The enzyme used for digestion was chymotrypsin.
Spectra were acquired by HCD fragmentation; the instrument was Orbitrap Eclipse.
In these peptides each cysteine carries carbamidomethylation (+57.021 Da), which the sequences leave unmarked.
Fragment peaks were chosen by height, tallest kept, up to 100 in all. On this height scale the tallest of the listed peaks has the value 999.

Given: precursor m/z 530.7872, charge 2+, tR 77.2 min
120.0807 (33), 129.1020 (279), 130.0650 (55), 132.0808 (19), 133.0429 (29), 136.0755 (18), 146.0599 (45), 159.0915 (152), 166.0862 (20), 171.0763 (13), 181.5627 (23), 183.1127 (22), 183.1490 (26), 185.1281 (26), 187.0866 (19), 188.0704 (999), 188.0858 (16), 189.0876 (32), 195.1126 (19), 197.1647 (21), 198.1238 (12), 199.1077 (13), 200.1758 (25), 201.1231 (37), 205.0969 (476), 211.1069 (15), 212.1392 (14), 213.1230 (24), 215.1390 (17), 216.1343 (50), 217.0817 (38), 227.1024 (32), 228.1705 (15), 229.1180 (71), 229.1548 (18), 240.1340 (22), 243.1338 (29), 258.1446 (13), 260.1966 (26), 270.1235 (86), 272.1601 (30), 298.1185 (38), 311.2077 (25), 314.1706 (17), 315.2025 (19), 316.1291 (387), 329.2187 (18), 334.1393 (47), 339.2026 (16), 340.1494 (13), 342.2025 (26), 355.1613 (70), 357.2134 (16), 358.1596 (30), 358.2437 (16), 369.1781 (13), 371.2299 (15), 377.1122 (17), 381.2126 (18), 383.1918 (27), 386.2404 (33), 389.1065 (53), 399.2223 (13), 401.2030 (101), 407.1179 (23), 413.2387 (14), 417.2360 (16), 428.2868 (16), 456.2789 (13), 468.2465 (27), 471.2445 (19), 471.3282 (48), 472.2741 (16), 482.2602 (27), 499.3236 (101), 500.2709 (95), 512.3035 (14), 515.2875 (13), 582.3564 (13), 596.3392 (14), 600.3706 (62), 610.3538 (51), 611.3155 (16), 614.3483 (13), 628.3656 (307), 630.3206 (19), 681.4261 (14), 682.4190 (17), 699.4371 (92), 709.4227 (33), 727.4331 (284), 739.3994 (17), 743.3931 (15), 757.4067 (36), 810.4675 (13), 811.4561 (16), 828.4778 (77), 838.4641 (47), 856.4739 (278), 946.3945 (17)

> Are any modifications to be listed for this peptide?
No modifications to list.

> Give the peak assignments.
* 205.10 = y1
* 334.14 = y2
* 228.17 = b2
* 315.20 = b3
* 386.24 = b4
* 499.32 = b5
* 628.37 = b6
* 727.43 = b7
* 856.47 = b8
* 187.09 = y1-H2O
* 316.13 = y2-H2O
* 610.35 = b6-H2O
* 709.42 = b7-H2O
* 838.46 = b8-H2O
* 200.18 = a2
* 358.24 = a4
* 471.33 = a5
* 600.37 = a6
* 699.44 = a7
* 828.48 = a8
* 240.13 = int(VSA-H2O)
* 258.14 = int(VSA)
* 272.16 = int(SAL)
* 314.17 = int(ALE)
* 340.15 = int(EVE-H2O)
* 342.20 = int(LEV)
* 358.16 = int(EVE)
* 371.23 = int(VSAL)
* 401.20 = int(SALE)
* 413.24 = int(ALEV)
* 471.24 = int(LEVE)
* 159.09 = immonium W

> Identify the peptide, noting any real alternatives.
KVSALEVEW (very strong)